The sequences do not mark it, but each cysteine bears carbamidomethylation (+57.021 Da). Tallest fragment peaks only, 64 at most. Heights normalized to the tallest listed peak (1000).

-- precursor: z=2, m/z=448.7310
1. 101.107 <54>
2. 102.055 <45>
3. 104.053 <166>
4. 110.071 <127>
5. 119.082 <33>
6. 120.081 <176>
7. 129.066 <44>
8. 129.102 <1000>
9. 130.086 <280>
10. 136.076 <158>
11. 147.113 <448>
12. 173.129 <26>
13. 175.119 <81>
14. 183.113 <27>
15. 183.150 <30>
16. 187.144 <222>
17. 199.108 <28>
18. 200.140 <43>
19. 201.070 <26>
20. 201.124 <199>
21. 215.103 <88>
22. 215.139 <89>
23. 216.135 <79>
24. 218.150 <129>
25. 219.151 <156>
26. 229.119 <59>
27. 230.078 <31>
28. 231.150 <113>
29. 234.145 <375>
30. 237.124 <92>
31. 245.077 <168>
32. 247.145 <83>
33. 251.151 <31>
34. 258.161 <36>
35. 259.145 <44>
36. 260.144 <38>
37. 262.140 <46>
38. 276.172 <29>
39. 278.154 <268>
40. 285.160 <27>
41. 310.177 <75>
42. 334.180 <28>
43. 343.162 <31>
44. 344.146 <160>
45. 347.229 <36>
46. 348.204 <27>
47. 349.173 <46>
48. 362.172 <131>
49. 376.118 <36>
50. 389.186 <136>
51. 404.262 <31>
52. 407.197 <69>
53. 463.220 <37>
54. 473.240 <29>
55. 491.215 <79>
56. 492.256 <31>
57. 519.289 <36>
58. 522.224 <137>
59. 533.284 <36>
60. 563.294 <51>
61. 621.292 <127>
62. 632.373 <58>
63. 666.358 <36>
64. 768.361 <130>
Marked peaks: 147.113 (y1); 278.154 (y2); 407.197 (y3); 522.224 (y4); 621.292 (y5); 768.361 (y6); 276.172 (b2); 129.102 (y1-H2O); 130.086 (y1-NH3); 260.144 (y2-H2O); 389.186 (y3-H2O); 258.161 (b2-H2O); 259.145 (b2-NH3); 473.240 (b4-NH3); 237.124 (b4-NH3^2+); 101.107 (a1); 344.146 (internal VDE); 362.172 (internal FVD); 376.118 (internal DEM); 491.215 (internal FVDE); 102.055 (E immonium); 104.053 (M immonium); 120.081 (F immonium)
Peptide candidates:
1. KFVDEMK: 99%
Modified residues: none
Monoisotopic mass: 895.4473 Da
Explained intensity: 55%
Cleavages seen: 6 of 6
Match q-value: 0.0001
Source protein: Putative N-acetylmannosamine-6-phosphate 2-epimerase (nanE, Q8RDN5)
Position in protein: 218-224
Measured neutral mass: 895.447 Da
Order not fixed by the main ion series: none

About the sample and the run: Species: Fusobacterium nucleatum subsp. nucleatum ATCC 23726. Protein digestion was performed with trypsin. Instrument = Orbitrap Fusion; fragmentation = HCD.